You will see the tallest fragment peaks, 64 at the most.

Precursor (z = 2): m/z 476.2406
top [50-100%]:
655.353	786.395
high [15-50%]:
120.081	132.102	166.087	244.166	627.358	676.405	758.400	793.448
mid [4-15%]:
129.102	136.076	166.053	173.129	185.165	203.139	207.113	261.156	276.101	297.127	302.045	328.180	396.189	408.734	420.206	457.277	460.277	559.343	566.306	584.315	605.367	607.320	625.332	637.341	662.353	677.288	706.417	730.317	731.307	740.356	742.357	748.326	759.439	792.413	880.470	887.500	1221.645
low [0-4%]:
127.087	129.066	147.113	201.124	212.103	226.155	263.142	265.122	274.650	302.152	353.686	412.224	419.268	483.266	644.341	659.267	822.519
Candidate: RPAGTTAMF (confidence 0.98)
Modified residues: none; Calculated monoisotopic mass: 950.4644 Da; Precursor mass error: +2.4 ppm; Share of listed intensity explained: 52%; Cleavages seen: 4 of 8; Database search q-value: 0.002; From protein: Immunoglobulin superfamily DCC subclass member 3 (IGDCC3, Q8IVU1); Position in protein: 341-349; Residues the ladder does not order: R1-T5
Explained peaks: 120.08: imm F, 129.07: int(AG), 166.09: y1, 297.13: y2, 328.18: b7++, 483.27: b5, 566.31: b6-H2O, 584.32: b6, 627.36: a7, 637.34: b7-H2O, 655.35: b7, 758.40: a8, 786.40: b8

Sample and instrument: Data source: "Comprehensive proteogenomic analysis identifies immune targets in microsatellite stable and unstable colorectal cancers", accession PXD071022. Species of origin: Homo sapiens. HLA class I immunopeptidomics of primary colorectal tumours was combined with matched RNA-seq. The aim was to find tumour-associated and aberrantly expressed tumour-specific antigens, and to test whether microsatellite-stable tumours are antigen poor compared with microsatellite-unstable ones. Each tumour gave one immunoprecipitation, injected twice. Recorded for this sample: material: primary tumor tissue (colon); clinical group: gastrointestinal stromal tumor; extract: HLA class I peptides (W6/32 immunoprecipitation). The peptides were measured without protease digestion. MS instrument: Orbitrap Ascend.